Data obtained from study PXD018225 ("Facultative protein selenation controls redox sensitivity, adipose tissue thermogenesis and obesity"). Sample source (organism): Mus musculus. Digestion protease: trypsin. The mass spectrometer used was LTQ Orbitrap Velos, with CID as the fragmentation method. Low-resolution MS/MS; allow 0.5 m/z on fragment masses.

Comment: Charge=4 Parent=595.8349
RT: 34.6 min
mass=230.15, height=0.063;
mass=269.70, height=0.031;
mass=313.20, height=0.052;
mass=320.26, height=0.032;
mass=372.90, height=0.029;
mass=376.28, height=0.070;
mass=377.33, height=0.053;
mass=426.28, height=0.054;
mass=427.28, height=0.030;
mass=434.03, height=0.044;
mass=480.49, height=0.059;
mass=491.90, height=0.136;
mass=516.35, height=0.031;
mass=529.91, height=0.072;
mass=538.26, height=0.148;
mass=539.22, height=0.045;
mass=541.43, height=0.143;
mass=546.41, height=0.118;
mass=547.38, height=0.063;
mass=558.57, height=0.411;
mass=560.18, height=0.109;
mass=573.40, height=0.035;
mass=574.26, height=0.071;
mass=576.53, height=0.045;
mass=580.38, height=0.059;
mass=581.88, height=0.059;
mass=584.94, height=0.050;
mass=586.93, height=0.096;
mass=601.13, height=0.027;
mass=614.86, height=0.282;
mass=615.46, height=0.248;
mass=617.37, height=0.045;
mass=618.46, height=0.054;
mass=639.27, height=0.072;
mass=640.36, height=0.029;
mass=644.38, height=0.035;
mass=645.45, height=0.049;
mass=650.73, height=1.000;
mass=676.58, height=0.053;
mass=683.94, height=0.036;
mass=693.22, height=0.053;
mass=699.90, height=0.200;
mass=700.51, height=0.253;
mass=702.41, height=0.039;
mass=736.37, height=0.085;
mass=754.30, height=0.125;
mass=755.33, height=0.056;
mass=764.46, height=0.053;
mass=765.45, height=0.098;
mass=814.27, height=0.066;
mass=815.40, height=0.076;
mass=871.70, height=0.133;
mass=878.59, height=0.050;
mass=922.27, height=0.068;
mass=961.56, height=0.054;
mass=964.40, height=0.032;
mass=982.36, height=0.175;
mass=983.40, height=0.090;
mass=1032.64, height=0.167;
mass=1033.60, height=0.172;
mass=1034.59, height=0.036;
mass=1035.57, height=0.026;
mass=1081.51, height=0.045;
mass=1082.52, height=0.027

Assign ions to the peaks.
y4 (538.26) | y5 +T (639.27) | y6 +D (754.30) | y7 +C[Nethylmaleimide] (982.36) | y7^2+ (491.90) | y8 +V (1081.51) | y8^2+ (541.43) | b7^2+ (558.57) | b8^2+ +L (614.86) | b9^2+ +A (650.73) | b10^2+ +V (699.90) | b12^2+ +C[Nethylmaleimide]D (871.70) | y7-H2O (964.40) | b16^3+ or y6-H2O (736.37) | y4 isotope (539.22) | y5 isotope (640.36) | y6 isotope (755.33) | y7 isotope (983.40) | y8 isotope (1082.52)

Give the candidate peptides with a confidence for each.
[TMT6plex]-K[TMT6plex]TTGLVGLAVC[Nethylmaleimide]DTPHER
Confidence: 99%

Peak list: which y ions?
y4, y5, y6, y7 and y8.

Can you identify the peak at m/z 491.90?
m/z 491.90 corresponds to y7^2+, i.e. the last 7 residues (CDTPHER), charge 2+.